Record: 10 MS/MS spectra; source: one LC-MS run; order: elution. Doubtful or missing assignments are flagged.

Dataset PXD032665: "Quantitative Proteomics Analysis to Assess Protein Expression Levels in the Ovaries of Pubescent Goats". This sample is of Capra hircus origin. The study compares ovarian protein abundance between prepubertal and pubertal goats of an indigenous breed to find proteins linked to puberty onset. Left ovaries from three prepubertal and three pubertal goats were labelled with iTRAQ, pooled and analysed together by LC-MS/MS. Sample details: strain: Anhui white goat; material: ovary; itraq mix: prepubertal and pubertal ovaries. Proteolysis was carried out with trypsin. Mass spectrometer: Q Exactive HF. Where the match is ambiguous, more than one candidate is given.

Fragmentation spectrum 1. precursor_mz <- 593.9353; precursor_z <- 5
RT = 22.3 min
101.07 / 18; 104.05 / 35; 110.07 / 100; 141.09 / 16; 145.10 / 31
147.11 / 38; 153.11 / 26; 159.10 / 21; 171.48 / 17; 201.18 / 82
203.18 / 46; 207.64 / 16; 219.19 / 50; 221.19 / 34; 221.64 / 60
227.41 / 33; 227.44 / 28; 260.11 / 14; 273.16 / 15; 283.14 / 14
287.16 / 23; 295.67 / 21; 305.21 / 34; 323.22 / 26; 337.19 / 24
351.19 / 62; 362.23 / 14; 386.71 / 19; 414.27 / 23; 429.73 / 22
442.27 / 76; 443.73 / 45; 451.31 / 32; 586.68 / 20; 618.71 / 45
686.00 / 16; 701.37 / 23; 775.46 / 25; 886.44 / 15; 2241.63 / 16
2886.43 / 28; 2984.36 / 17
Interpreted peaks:
451.31	y(1)
618.71	y(8)³⁺
442.27	b(1)
221.64	b(1)²⁺
287.16	b(2)²⁺
701.37	b(3)
351.19	b(3)²⁺
386.71	b(4)²⁺
886.44	b(5)
443.73	b(5)²⁺
414.27	a(1)
260.11	int(MQ)
283.14	int(ANP)
101.07	imm. Q
104.05	imm. M
110.07	imm. H
305.21	whole tag
Likeliest peptide: [+304.2054]-HMQANPEPPK[+304.2054]K[+304.2054]N[+0.9840]NDK[+304.2054] (doubtful, 30%); else [+304.2054]-HMQANPEPPK[+304.2054]K[+304.2054]NN[+0.9840]DK[+304.2054] (doubtful, 20%); else [+304.2054]-HMQANPEPPK[+304.2054]K[+304.2054]NNDK[+304.2054] at M+1 (doubtful, 10%); else other (tentative, 40%)
The extra dalton could be deamidation or an isotope peak.

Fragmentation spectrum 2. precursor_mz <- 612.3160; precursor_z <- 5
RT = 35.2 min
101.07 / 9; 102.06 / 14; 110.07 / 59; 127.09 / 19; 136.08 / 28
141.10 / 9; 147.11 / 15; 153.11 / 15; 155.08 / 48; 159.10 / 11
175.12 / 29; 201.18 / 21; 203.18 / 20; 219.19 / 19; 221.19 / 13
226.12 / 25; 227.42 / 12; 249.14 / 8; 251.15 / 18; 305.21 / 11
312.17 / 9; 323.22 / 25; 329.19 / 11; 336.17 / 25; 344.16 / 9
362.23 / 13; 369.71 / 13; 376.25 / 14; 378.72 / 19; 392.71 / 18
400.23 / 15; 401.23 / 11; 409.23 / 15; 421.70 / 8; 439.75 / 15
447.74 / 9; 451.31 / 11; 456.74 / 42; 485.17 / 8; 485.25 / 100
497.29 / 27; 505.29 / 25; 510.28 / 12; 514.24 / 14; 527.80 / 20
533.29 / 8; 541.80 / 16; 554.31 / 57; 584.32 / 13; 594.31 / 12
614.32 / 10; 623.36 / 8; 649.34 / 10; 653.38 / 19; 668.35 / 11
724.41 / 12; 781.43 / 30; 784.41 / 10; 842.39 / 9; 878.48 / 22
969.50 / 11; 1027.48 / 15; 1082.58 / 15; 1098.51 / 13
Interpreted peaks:
175.12	y(1)
329.19	y(3)
400.23	y(4)
497.29	y(5)
249.14	y(5)²⁺
554.31	y(6)
653.38	y(7)
724.41	y(8)
781.43	y(9)
878.48	y(10)
439.75	y(10)²⁺
362.23	b(1)
614.32	b(3)
336.17	b(4)²⁺
784.41	b(5)
392.71	b(5)²⁺
456.74	b(6)²⁺
969.50	b(7)
485.25	b(7)²⁺
1082.58	b(8)
541.80	b(8)²⁺
312.17	y(3)-NH3
447.74	b(6)-H2O²⁺
533.29	b(8)-NH3²⁺
127.09	int(PG-CO)
155.08	int(PG)
226.12	int(GAP)
101.07	imm. Q
110.07	imm. H
305.21	whole tag
Likeliest peptide: [+304.2054]-GHN[+0.9840]GLQGLPGLAGHHGDQGAPGAVGPAGPR (fairly confident, 95%)
Chemical formula: C124[13C]7H205N44[15N]O40

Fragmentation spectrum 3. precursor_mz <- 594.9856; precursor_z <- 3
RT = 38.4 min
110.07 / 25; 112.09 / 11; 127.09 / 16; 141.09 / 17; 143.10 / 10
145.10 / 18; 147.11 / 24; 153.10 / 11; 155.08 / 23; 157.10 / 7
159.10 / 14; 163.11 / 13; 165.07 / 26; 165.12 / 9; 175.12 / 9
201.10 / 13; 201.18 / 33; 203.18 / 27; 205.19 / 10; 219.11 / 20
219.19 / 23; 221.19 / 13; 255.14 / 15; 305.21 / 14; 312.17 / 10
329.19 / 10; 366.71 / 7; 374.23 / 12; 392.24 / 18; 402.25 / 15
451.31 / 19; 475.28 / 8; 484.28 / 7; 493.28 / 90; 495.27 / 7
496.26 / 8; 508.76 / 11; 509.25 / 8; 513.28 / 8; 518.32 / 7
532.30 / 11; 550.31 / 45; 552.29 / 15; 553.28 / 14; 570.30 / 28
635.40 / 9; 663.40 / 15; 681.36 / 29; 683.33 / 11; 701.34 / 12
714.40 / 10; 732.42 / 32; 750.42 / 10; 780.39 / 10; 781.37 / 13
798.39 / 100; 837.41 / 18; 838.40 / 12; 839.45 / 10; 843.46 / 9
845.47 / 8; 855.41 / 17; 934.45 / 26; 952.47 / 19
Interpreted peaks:
175.12	y(1)
329.19	y(3)
513.28	y(5)
570.30	y(6)
701.34	y(7)
798.39	y(8)
855.41	y(9)
952.47	y(10)
392.24	b(1)
493.28	b(2)
550.31	b(3)
663.40	b(4)
732.42	b(5)
255.14	y(2)-NH3
312.17	y(3)-NH3
495.27	y(5)-H2O
496.26	y(5)-NH3
552.29	y(6)-H2O
553.28	y(6)-NH3
683.33	y(7)-H2O
780.39	y(8)-H2O
781.37	y(8)-NH3
837.41	y(9)-H2O
838.40	y(9)-NH3
934.45	y(10)-H2O
475.28	b(2)-H2O
532.30	b(3)-H2O
714.40	b(5)-H2O
127.09	int(PG-CO)
155.08	int(PG)
112.09	imm. R-NH3
Likeliest peptide: [+304.2054]-STGIS[-18.0106]VPGPMGPSGPR (fairly confident, 85%); else other (doubtful, 15%)
Chemical formula: C70[13C]7H127N22[15N]O23S

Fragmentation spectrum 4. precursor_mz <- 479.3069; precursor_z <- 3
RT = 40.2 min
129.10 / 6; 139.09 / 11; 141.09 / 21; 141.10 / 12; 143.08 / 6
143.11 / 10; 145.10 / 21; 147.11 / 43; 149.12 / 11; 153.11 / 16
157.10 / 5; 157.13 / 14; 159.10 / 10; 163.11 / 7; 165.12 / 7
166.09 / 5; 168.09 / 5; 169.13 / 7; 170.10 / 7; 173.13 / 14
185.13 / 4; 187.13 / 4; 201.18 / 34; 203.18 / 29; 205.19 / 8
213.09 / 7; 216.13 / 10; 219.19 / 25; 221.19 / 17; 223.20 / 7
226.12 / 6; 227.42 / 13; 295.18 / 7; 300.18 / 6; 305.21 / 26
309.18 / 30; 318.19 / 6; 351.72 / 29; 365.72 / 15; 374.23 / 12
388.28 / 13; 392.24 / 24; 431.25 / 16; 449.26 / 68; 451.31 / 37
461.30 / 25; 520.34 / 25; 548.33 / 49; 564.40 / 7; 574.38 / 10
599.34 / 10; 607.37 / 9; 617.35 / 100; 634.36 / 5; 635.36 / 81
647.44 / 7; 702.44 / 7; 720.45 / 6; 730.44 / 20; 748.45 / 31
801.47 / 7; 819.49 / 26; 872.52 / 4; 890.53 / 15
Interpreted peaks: -
Likeliest peptide: unknown

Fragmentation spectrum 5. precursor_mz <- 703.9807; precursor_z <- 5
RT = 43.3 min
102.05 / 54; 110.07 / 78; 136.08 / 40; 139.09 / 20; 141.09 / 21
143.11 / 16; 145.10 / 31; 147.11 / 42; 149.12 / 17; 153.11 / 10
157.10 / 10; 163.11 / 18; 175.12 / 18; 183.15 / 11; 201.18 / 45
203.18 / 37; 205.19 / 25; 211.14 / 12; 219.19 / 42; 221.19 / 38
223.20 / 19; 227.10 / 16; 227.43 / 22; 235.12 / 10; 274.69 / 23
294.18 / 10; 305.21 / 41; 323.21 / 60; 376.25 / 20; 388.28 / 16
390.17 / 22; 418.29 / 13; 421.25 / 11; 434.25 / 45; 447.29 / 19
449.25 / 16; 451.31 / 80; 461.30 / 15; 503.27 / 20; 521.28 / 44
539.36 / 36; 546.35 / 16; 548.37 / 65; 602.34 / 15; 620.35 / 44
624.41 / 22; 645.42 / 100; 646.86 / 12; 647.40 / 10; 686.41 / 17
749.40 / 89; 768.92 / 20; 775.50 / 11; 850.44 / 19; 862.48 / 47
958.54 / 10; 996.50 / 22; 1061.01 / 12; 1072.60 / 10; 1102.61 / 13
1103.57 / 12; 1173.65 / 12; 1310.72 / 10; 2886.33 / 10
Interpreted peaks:
451.31	y(1)
548.37	y(2)
274.69	y(2)²⁺
645.42	y(3)
323.21	y(3)²⁺
539.36	y(4)²⁺
624.41	y(6)²⁺
434.25	b(1)
521.28	b(2)
620.35	b(3)
749.40	b(4)
862.48	b(5)
1072.60	b(7)
1173.65	b(8)
1310.72	b(9)
768.92	b(11)²⁺
850.44	b(12)²⁺
996.50	b(14)²⁺
1061.01	b(15)²⁺
503.27	b(2)-H2O
602.34	b(3)-H2O
646.86	b(9)-H2O²⁺
183.15	int(LP-CO)
211.14	int(LP)
235.12	int(HP)
449.25	int(PLTH)
102.05	imm. E
110.07	imm. H
136.08	imm. Y
Likeliest peptide: [+304.2054]-ESVELPLTHPEYYEEM[+15.9949]GIK[+304.2054]PPK[+304.2054] at M+1 (confident, 99%)
Chemical formula: C139[13C]21H252N35[15N]3O47S
Organism: Capra hircus

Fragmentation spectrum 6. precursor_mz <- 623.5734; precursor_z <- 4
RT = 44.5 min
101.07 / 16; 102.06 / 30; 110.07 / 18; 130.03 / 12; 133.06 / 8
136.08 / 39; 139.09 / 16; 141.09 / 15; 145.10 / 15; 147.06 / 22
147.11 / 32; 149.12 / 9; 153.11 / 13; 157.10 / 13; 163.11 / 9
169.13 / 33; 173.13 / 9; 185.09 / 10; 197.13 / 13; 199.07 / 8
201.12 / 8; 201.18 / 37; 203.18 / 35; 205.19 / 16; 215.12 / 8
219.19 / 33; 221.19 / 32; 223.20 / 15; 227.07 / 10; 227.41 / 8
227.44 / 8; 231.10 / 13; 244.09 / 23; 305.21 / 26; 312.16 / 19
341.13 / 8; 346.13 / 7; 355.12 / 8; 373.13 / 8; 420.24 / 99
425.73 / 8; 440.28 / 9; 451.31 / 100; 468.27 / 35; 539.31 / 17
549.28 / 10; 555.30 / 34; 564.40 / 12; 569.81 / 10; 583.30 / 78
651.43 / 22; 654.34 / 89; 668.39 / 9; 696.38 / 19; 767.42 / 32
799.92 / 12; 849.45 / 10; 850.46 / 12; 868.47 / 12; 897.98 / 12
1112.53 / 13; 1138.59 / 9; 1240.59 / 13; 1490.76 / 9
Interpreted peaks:
451.31	y(1)
564.40	y(2)
651.43	y(3)
1138.59	y(7)
569.81	y(7)²⁺
468.27	b(1)
539.31	b(2)
654.34	b(3)
767.42	b(4)
868.47	b(5)
1112.53	b(7)
1240.59	b(8)
850.46	b(5)-H2O
440.28	a(1)
355.12	int(EDQ-H2O)
373.13	int(EDQ)
101.07	imm. Q
102.06	imm. E
136.08	imm. Y
305.21	whole tag
Likeliest peptide: [+304.2054]-YADLTEDQLPSC[+71.0371]ESLK[+304.2054] (leaning, 70%); else other (doubtful, 30%)

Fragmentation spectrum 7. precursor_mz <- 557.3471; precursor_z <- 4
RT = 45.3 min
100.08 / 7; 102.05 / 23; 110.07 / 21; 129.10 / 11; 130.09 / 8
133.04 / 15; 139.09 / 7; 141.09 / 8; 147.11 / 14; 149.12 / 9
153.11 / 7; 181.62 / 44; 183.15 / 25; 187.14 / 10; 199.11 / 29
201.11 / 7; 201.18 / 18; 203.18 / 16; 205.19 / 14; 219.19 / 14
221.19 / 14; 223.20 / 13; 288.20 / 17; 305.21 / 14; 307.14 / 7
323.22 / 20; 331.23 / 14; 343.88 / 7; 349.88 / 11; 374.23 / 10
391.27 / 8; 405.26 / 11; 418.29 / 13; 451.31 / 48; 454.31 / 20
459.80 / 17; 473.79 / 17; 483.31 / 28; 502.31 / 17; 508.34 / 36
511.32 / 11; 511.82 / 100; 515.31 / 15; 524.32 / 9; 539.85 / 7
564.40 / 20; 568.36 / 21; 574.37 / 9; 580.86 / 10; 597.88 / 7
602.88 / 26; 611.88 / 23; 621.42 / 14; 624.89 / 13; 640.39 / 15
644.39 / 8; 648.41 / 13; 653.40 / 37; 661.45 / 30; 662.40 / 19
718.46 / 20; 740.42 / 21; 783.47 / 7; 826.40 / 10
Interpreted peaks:
451.31	y(1)
564.40	y(2)
661.45	y(3)
331.23	y(3)²⁺
602.88	y(8)²⁺
418.29	b(1)
511.82	b(3)²⁺
568.36	b(4)²⁺
611.88	b(5)²⁺
662.40	b(6)²⁺
783.47	b(8)²⁺
653.40	b(6)-H2O²⁺
102.05	imm. E
305.21	whole tag
Likeliest peptide: [+304.2054]-LK[+304.2054]D[+57.0215]ISTLEPLK[+304.2054] (tentative, 55%); else [+304.2054]-IK[+304.2054]D[+57.0215]LSTIEPLK[+304.2054] (doubtful, 20%); else other (doubtful, 25%)
The I/L forms fit the peaks equally well.

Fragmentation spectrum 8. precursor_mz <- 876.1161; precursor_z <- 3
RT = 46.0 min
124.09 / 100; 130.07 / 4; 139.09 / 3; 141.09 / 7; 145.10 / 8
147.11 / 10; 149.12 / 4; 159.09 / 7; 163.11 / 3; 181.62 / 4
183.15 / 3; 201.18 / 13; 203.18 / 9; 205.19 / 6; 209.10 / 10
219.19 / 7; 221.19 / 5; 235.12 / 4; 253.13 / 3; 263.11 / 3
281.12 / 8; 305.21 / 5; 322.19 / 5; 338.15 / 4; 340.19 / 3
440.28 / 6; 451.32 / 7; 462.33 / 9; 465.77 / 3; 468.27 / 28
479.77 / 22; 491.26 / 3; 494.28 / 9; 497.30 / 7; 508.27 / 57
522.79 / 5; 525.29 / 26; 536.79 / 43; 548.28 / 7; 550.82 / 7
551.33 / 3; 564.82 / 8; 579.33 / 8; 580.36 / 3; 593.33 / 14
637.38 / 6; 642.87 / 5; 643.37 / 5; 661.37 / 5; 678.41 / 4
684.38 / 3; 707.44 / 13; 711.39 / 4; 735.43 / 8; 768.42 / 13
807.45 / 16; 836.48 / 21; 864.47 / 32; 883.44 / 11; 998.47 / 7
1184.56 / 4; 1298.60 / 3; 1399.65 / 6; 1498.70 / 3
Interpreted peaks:
451.32	y(1)
637.38	y(2)
768.42	y(3)
883.44	y(4)
998.47	y(5)
1184.56	y(6)
1298.60	y(7)
1399.65	y(8)
468.27	b(1)
678.41	b(3)
807.45	b(4)
440.28	a(1)
159.09	imm. W
305.21	whole tag
Likeliest peptide: [+304.2054]-YPIEHGIITNWDDME[+57.0215]K[+304.2054] (tentative, 40%); else [+304.2054]-YPIEHGIITNWDDM[+57.0215]EK[+304.2054] (doubtful, 35%); else other (doubtful, 25%)
Too few site-determining ions to place the modification firmly.

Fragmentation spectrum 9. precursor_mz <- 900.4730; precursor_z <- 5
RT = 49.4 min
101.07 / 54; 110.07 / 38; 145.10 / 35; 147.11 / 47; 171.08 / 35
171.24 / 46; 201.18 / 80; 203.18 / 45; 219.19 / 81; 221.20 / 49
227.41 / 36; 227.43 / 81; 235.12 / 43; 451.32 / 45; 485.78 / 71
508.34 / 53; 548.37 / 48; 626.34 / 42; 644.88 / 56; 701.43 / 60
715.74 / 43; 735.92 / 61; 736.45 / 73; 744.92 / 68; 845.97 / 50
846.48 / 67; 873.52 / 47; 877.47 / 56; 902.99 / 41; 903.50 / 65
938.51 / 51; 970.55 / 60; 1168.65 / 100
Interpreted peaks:
451.32	y(1)
508.34	y(2)
736.45	y(4)
873.52	y(5)
970.55	y(6)
485.78	y(6)²⁺
1168.65	y(8)
626.34	y(14)³⁺
644.88	b(6)²⁺
701.43	b(7)²⁺
744.92	b(8)²⁺
845.97	b(10)²⁺
902.99	b(11)²⁺
938.51	b(12)²⁺
735.92	b(8)-H2O²⁺
235.12	int(PH)
101.07	imm. Q
110.07	imm. H
903.50	b(11)²⁺+i
Likeliest peptide: [+304.2054]-HDK[+304.2054]EGLLSMANAGSNTN[+0.9840]GSQFFITTVPTPHLDGK[+304.2054] (tentative, 55%); else [+304.2054]-HDK[+304.2054]EGLLSMANAGSNTNGSQFFITTVPTPHLDGK[+304.2054] at M+1 (doubtful, 15%); else [+304.2054]-HDK[+304.2054]EGLLSMANAGSN[+0.9840]TNGSQFFITTVPTPHLDGK[+304.2054] (doubtful, 10%); else other (doubtful, 20%)
The extra dalton could be deamidation or an isotope peak.
Organism: Capra hircus

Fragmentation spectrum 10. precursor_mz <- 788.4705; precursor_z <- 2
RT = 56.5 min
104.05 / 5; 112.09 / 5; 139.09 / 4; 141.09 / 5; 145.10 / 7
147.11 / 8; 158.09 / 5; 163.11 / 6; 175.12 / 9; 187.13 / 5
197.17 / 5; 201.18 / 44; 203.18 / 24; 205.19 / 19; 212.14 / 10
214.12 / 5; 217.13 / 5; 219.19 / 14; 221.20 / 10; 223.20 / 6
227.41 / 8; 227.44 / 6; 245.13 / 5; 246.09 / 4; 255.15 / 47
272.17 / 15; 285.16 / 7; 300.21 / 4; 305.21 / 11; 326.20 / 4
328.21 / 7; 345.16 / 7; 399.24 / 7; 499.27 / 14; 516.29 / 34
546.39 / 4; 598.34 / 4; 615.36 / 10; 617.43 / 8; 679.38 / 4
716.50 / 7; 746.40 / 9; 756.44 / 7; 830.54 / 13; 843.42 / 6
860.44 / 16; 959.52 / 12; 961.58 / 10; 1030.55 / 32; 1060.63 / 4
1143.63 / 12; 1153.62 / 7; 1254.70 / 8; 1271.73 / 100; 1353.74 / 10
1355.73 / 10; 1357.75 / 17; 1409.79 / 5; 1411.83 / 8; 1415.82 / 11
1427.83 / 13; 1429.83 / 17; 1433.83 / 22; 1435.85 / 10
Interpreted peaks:
175.12	y(1)
272.17	y(2)
516.29	y(4)
615.36	y(5)
746.40	y(6)
860.44	y(7)
959.52	y(8)
1030.55	y(9)
1143.63	y(10)
546.39	b(2)
617.43	b(3)
716.50	b(4)
830.54	b(5)
961.58	b(6)
158.09	y(1)-NH3
255.15	y(2)-NH3
499.27	y(4)-NH3
598.34	y(5)-NH3
843.42	y(7)-NH3
285.16	int(AVN)
345.16	int(VNM)
104.05	imm. M
112.09	imm. R-NH3
Likeliest peptide: [+304.2054]-KLAVNMVPFPR (tentative, 60%); else K[+304.2054]LAVNMVPFPR (doubtful, 35%)
Too few site-determining ions to place the modification firmly.